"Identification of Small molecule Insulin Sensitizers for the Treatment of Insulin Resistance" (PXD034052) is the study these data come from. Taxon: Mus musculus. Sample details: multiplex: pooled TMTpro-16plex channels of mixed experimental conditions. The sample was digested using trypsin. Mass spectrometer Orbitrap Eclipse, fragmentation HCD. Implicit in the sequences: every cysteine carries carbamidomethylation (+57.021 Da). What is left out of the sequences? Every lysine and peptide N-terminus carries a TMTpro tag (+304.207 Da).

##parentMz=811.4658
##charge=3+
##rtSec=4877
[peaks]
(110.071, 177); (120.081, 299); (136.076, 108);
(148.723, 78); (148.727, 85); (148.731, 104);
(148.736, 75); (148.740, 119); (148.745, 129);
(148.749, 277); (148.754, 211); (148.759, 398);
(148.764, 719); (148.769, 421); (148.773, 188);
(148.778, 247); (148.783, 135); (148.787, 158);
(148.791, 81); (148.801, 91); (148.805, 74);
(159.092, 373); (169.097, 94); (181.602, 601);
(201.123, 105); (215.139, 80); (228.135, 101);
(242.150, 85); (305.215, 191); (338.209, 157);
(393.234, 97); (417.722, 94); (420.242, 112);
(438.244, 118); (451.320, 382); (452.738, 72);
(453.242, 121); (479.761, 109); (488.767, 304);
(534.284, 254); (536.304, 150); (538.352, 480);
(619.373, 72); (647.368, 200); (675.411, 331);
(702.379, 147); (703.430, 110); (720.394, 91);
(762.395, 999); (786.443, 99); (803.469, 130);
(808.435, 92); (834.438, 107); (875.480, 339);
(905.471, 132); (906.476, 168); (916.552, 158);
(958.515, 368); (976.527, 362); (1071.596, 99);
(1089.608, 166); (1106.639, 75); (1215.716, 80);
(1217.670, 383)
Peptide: DNIDITLQWLIQHSK (confident, 99%)
Chemical formula: C98[13C]14H180N24[15N]4O31 | Calculated mass: 2431.3720 Da | Precursor mass error: +1.5 ppm | Matched intensity: 48% | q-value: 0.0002 | Order not shown by the fragments: W9-L10
Assignments: b4 at 762.395; y2 at 538.352; b8 at 1217.670; y1 at 451.320; W immonium at 159.092; b6-18 at 958.515; b6 at 976.527; b5 at 875.480; y3 at 675.411; b2 at 534.284; b3 at 647.368; tag ion at 305.215; H immonium at 110.071; b7 at 1089.608; y5 at 916.552; y3^2 at 338.209; y4 at 803.469; b1 at 420.242; int NI at 228.135; b7-18 at 1071.596; y4-17 at 786.443; y4-18^2 at 393.234; int LQ at 242.150; int IT at 215.139; y7 at 1215.716; a3 at 619.373